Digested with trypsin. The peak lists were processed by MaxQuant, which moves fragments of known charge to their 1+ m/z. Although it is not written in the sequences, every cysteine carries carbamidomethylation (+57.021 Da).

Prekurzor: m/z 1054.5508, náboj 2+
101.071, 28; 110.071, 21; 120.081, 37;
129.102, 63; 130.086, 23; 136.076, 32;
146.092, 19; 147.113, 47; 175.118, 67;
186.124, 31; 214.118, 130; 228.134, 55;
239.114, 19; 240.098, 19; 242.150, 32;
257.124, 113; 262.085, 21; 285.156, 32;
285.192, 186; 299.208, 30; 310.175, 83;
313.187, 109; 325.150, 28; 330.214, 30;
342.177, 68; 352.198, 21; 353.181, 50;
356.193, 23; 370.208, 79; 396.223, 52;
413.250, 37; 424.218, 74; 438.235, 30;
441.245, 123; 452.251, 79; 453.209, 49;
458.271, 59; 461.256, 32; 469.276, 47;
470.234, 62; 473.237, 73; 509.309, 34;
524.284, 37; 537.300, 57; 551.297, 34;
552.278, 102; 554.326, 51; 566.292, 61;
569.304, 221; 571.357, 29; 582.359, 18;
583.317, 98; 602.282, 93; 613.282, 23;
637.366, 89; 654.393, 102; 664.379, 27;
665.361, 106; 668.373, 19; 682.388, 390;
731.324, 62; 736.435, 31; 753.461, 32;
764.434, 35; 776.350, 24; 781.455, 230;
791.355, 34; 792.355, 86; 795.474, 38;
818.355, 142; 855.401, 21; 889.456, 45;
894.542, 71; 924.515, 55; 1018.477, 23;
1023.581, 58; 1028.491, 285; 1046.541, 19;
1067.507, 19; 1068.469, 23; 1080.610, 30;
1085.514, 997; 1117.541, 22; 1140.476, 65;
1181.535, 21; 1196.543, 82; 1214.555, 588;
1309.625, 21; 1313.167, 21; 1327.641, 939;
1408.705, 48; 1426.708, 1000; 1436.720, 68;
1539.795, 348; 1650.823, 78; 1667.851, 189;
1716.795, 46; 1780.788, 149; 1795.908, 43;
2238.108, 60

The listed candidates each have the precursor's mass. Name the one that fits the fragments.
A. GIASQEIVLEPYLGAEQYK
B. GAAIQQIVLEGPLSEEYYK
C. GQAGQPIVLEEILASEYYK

GAAIQQIVLEGPLSEEYYK (B).

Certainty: 99%
Peak identities: 147.113 y1+; 310.175 y2+; 473.237 y3+; 602.282 y4+; 731.324 y5+; 818.355 y6+; 1028.491 y8+; 1085.514 y9+; 1214.555 y10+; 1327.641 y11+; 1426.708 y12+; 1539.795 y13+; 1667.851 y14+; 1795.908 y15+; 313.187 b4+; 441.245 b5+; 569.304 b6+; 682.388 b7+; 781.455 b8+; 894.542 b9+; 1023.581 b10+; 1080.610 b11+; 129.102 y1-H2O+; 130.086 y1-NH3+; 1067.507 y9-H2O+; 1196.543 y10-H2O+; 1309.625 y11-H2O+; 1408.705 y12-H2O+; 1650.823 y14-NH3+; 889.456 y15-H2O++; 424.218 b5-NH3+; 551.297 b6-H2O+; 552.278 b6-NH3+; 664.379 b7-H2O+; 665.361 b7-NH3+; 764.434 b8-NH3+; 101.071 a2+; 285.192 a4+; 413.250 a5+; 654.393 a7+; 753.461 a8+; 242.150 int IQ; 257.124 int QQ; 370.208 int IQQ; 469.276 int QQIV; 136.076 imm(Y)